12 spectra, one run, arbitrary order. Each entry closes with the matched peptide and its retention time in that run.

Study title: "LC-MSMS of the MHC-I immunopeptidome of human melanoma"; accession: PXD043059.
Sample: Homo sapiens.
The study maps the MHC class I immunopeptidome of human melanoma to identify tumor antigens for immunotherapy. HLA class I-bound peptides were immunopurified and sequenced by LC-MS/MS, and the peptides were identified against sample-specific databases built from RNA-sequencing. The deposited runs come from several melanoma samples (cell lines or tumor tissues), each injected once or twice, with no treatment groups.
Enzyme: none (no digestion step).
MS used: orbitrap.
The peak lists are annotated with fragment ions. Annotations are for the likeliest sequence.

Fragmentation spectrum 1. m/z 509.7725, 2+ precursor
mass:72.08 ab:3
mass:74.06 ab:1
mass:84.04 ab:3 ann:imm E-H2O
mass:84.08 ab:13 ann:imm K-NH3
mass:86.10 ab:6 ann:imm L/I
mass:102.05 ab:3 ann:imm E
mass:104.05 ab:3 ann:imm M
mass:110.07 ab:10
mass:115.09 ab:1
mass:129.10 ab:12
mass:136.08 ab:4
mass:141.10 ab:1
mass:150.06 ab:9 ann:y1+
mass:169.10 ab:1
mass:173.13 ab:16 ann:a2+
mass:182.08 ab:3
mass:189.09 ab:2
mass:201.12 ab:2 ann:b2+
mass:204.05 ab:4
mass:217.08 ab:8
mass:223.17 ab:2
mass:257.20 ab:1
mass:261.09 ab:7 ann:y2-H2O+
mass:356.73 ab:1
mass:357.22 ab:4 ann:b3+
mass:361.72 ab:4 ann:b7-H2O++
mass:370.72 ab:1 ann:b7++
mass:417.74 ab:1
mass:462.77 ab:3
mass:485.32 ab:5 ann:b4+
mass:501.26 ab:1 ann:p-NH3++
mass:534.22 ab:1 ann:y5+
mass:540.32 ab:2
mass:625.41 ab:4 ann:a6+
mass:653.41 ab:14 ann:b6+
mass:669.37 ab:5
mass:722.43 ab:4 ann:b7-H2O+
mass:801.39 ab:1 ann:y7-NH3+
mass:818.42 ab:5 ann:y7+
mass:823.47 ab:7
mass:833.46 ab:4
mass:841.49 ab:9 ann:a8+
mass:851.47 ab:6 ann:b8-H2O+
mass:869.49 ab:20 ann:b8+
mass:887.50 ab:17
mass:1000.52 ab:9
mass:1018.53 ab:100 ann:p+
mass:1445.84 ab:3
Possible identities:
#1 SIRKPASEM | 0.99
Elution time: 29.0 minutes

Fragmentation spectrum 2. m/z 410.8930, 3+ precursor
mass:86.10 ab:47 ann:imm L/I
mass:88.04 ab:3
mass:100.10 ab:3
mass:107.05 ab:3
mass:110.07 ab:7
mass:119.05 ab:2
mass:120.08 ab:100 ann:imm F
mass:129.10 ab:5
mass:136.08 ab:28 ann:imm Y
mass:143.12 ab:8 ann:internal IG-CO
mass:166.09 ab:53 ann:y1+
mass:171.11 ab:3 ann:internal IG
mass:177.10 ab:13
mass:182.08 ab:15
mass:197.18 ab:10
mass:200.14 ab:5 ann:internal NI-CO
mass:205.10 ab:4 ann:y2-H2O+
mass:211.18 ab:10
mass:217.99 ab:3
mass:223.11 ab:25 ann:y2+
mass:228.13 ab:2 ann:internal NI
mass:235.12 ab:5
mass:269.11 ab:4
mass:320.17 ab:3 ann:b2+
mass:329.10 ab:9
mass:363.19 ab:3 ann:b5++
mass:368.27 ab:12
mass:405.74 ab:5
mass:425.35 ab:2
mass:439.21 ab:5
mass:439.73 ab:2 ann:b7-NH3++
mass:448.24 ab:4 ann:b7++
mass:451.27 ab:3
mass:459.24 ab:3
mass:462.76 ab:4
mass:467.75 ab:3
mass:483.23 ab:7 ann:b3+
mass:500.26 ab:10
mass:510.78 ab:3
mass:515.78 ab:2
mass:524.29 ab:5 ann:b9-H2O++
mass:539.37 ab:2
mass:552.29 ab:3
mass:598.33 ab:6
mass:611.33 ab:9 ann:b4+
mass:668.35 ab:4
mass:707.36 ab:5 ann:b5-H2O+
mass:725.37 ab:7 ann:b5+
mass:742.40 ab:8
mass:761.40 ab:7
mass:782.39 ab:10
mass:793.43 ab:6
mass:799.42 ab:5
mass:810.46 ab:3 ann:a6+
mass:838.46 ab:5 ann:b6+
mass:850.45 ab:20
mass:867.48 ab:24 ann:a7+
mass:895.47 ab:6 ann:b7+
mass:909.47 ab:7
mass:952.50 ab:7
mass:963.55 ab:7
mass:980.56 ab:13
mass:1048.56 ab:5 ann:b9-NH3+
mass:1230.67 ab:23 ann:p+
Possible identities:
#1 RYYKNIGLGF | 0.99
Elution time: 67.7 minutes

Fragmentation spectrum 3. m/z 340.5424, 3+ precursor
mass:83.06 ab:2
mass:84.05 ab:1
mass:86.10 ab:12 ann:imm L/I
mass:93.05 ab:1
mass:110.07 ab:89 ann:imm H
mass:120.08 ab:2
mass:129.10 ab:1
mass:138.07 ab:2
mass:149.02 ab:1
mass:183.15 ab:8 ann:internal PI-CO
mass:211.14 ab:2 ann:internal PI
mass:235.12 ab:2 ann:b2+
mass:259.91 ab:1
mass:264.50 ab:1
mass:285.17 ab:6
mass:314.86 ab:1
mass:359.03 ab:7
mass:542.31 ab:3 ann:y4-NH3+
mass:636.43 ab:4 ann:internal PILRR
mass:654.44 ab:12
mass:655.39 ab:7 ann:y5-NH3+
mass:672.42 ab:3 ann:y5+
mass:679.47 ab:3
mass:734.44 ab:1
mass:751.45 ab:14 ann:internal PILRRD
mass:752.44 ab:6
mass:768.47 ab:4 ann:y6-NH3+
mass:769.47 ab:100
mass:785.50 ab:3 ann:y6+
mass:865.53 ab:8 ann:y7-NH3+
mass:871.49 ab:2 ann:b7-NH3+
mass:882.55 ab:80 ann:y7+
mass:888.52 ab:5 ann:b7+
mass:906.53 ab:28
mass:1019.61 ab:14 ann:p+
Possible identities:
#1 HPILRRDL | 0.99
Elution time: 37.1 minutes

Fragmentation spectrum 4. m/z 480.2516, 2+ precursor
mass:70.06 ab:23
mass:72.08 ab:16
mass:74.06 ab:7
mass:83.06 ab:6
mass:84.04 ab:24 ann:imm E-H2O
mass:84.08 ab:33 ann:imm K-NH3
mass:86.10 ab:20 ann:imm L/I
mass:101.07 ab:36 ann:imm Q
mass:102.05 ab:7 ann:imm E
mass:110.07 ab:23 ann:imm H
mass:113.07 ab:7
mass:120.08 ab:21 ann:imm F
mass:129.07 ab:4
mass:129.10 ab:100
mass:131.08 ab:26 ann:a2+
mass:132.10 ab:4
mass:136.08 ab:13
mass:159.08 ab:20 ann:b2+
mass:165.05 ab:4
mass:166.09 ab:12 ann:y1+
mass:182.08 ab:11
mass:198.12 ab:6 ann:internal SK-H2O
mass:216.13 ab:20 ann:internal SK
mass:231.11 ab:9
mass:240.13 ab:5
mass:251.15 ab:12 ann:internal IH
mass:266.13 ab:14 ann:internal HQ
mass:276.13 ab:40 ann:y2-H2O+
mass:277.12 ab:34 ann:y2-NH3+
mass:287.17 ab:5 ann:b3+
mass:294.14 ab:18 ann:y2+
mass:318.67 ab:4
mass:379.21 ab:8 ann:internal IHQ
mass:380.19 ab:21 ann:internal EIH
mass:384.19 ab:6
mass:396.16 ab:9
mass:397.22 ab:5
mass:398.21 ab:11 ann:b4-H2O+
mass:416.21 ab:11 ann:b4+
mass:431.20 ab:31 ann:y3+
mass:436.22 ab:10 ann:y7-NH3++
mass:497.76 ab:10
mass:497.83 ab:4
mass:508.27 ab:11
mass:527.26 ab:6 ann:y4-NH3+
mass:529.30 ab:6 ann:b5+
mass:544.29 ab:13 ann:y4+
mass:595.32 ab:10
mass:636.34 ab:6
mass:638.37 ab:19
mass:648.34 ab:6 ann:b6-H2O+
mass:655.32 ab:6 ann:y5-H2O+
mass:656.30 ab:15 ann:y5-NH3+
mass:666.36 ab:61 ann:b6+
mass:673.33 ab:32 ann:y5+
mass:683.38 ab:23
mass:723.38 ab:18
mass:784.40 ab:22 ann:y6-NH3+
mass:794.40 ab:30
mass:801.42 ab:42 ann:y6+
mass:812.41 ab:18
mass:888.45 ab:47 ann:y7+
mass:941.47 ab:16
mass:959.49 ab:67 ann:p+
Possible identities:
#1 ASKEIHQF | 0.99
Elution time: 31.6 minutes

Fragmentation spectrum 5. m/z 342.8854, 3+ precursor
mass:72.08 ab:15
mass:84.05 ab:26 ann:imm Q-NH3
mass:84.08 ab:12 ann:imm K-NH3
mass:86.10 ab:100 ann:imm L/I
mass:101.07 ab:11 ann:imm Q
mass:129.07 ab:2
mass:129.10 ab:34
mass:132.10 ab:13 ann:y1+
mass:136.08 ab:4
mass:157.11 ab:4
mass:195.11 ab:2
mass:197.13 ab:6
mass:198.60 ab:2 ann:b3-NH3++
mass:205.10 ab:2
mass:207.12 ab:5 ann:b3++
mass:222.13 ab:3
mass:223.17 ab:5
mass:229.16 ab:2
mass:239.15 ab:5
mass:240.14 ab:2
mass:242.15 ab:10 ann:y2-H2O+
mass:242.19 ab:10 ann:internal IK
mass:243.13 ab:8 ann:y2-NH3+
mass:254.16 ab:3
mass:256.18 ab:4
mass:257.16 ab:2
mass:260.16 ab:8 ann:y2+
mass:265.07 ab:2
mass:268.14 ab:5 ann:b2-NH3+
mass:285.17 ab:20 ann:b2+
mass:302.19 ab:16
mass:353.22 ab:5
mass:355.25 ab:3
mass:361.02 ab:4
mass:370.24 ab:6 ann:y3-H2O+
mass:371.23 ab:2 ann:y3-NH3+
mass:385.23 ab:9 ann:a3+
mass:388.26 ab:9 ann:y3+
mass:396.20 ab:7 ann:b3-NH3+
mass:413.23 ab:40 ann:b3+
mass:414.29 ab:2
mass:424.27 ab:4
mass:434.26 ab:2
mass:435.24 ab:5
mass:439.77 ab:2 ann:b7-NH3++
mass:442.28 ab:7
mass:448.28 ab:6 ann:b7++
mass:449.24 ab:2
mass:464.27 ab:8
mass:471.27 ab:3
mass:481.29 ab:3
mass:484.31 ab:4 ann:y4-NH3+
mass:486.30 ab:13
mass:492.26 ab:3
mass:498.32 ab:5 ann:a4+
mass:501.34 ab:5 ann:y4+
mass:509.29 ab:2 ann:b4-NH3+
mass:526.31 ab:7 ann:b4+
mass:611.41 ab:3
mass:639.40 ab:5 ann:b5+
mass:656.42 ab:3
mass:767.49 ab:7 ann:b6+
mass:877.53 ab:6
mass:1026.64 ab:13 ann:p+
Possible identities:
#1 RQQLIKQL | 0.99
Elution time: 47.2 minutes

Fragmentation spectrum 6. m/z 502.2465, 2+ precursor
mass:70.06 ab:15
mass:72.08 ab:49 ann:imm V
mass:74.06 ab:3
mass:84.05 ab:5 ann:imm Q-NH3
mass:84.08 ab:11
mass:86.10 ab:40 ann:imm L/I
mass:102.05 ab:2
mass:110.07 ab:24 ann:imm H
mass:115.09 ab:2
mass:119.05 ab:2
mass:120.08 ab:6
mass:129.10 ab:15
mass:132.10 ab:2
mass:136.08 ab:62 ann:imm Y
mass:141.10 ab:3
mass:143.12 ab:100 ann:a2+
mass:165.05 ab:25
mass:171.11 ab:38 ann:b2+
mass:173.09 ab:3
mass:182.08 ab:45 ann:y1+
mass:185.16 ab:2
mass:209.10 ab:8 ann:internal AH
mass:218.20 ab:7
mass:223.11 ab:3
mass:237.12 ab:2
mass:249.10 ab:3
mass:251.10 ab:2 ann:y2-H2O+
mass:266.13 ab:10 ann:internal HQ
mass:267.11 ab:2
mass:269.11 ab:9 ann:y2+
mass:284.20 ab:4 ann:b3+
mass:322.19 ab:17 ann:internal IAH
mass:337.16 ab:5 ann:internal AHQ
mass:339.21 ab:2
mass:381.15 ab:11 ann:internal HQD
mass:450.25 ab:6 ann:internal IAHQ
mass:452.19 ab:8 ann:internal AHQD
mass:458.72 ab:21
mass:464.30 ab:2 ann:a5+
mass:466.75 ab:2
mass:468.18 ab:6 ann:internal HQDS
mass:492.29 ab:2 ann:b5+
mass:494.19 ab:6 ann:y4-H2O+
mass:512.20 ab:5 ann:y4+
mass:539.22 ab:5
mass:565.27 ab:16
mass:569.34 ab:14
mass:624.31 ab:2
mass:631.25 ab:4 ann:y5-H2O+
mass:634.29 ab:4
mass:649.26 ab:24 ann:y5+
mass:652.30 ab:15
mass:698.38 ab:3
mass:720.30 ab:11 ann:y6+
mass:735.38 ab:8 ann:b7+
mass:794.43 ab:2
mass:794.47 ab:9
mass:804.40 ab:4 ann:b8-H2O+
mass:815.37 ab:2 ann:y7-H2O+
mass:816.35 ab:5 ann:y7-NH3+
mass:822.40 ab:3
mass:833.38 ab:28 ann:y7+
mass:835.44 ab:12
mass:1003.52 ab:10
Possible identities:
#1 AVIAHQDSY | 0.99
Elution time: 38.6 minutes

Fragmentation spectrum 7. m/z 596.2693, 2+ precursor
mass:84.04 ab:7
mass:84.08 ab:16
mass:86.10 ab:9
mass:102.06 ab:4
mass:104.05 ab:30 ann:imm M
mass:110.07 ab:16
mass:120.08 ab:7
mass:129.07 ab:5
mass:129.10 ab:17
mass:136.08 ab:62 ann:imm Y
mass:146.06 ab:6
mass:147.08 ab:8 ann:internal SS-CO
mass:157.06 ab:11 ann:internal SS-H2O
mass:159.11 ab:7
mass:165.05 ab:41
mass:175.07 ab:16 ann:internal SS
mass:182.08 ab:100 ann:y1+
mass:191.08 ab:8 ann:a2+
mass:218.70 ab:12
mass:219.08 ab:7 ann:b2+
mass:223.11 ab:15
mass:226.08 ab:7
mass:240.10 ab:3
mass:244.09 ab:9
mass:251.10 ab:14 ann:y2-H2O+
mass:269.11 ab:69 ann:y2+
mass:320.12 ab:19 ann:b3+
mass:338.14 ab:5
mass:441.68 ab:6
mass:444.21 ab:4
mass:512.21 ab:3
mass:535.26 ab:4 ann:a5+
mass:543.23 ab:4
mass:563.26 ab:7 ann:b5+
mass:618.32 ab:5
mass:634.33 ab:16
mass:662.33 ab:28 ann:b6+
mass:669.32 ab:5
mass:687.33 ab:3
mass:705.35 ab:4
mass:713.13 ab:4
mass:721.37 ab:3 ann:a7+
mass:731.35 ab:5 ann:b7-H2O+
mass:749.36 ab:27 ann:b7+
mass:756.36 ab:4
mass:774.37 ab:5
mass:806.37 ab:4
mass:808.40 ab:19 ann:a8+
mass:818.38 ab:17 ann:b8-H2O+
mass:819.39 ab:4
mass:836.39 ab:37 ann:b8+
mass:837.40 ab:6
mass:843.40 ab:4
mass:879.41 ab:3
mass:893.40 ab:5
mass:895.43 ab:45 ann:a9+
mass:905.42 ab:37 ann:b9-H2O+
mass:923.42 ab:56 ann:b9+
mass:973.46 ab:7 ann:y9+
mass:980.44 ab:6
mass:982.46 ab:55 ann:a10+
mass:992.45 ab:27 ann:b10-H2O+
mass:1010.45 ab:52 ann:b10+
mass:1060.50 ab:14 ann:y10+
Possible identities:
#1 MSTRSVSSSSY | 0.99
Elution time: 37.3 minutes

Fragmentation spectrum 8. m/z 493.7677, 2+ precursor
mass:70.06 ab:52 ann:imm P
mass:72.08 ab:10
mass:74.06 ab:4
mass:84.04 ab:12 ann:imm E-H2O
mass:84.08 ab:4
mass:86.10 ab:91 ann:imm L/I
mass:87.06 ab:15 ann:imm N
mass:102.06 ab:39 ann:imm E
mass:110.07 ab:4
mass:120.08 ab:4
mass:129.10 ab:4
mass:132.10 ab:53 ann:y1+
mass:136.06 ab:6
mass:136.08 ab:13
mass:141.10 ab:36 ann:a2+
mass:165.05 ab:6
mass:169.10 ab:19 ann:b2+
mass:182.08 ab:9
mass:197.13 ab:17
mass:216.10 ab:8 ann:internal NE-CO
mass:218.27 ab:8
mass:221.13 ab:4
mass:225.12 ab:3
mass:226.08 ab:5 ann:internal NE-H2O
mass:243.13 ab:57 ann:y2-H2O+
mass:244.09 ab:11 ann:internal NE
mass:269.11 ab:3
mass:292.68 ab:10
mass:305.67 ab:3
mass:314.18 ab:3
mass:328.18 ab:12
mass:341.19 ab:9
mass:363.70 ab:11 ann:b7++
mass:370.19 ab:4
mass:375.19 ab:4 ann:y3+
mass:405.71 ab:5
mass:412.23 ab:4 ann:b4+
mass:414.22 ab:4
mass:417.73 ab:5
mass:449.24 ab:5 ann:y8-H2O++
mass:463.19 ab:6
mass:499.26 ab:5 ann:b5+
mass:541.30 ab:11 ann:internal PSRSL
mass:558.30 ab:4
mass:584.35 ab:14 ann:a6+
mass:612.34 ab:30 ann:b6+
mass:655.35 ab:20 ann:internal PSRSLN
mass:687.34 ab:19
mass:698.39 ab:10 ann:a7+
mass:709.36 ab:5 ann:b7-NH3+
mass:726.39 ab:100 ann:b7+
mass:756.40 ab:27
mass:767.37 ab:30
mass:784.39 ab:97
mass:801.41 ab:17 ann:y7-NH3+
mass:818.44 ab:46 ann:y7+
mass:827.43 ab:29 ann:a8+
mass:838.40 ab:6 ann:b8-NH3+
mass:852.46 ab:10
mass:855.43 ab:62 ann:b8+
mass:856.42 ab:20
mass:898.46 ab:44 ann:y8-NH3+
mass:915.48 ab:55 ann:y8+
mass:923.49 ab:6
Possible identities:
#1 APSRSLNEL | 0.99
Elution time: 48.6 minutes

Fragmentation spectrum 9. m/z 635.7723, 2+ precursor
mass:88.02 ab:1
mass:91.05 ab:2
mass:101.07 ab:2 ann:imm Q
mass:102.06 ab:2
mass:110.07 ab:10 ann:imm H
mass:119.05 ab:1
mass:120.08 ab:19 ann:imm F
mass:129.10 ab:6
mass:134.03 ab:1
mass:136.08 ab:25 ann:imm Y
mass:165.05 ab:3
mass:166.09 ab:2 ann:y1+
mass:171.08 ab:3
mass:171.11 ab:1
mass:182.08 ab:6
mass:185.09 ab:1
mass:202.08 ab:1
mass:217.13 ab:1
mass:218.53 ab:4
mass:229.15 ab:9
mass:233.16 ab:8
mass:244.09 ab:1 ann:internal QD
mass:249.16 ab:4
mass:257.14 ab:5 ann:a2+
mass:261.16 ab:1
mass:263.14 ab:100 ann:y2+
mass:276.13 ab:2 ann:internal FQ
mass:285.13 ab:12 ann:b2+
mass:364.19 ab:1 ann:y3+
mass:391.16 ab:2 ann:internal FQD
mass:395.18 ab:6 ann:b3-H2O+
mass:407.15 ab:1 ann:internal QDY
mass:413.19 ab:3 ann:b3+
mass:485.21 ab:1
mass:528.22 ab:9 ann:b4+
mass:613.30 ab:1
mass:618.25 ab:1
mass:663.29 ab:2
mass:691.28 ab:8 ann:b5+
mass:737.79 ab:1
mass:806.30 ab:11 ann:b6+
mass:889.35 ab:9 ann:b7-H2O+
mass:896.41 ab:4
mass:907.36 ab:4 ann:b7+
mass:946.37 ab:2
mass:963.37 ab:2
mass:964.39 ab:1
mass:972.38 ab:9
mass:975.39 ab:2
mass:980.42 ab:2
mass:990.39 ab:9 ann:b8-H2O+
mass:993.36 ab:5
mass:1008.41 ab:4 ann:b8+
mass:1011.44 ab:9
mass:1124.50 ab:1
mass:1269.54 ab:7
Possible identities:
#1 HFQDYDTTPF | 0.99
Elution time: 70.0 minutes

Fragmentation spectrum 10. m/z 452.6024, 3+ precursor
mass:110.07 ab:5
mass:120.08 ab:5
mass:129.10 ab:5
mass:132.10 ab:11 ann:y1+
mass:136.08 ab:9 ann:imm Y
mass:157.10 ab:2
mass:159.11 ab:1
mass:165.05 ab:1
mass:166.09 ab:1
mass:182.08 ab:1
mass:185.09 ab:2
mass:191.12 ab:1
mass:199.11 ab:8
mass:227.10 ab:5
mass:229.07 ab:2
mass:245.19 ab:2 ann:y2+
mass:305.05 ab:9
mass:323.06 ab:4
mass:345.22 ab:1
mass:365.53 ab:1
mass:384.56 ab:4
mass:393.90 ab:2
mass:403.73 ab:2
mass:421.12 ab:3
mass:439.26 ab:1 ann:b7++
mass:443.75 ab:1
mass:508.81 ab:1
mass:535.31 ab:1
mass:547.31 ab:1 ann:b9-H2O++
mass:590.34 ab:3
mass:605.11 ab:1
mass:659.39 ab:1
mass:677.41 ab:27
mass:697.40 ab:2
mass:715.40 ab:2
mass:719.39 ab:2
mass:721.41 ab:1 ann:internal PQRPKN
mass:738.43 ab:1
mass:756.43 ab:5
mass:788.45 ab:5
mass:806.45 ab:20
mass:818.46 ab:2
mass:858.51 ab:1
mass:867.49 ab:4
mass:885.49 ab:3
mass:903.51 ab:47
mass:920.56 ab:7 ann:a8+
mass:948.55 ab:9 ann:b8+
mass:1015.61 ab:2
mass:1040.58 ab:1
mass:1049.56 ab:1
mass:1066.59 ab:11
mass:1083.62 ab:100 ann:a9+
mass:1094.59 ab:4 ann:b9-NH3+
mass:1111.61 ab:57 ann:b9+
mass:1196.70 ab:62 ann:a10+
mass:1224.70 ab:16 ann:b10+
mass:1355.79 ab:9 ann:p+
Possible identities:
#1 RPQRPKNAYIL | 0.99
Elution time: 43.5 minutes

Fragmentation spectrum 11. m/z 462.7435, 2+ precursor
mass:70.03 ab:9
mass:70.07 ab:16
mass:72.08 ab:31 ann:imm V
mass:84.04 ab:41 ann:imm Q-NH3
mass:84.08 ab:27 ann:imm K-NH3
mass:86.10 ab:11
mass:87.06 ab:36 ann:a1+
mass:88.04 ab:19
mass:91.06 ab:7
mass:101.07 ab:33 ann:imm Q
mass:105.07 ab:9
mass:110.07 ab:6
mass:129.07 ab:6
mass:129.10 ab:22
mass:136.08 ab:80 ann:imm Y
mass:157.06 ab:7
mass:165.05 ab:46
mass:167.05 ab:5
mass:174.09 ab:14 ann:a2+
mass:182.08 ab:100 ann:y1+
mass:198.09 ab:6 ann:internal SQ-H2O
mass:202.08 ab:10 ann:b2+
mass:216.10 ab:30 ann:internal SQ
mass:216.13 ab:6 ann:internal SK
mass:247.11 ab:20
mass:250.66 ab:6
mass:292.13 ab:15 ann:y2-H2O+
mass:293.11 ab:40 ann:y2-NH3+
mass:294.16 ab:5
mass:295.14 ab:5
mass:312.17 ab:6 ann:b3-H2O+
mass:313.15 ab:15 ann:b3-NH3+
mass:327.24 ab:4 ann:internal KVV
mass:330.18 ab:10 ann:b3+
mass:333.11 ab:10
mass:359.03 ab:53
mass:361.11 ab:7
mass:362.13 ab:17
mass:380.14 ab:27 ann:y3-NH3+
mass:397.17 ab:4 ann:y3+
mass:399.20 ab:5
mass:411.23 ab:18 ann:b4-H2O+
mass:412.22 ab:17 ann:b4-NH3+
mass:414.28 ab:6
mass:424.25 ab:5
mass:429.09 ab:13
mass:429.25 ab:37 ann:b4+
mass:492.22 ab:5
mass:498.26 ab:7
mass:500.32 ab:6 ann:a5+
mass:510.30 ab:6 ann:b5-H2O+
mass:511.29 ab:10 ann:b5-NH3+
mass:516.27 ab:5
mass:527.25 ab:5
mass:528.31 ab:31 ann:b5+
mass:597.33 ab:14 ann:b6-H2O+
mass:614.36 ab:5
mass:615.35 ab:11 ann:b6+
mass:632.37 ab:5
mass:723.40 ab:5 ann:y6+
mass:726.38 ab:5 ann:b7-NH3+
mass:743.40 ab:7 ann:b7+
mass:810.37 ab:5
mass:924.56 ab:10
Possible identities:
#1 NSKVVSQY | 0.99
Elution time: 32.6 minutes

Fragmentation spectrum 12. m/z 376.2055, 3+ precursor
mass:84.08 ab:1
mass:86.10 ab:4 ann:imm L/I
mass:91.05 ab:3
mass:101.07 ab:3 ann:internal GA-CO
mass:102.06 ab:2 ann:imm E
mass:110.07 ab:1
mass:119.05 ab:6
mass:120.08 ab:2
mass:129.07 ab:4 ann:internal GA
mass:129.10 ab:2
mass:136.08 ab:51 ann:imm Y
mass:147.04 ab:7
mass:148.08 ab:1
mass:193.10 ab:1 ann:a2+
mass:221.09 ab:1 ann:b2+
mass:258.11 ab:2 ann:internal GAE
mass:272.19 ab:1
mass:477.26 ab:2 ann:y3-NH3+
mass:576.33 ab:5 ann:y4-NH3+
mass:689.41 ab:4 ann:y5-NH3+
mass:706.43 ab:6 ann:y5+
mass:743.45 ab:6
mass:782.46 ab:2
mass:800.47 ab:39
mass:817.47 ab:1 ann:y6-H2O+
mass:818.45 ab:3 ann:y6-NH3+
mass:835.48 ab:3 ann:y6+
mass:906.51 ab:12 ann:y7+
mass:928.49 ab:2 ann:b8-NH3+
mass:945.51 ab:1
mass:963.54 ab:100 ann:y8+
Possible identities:
#1 YGAEIVRRY | 0.99
Elution time: 46.7 minutes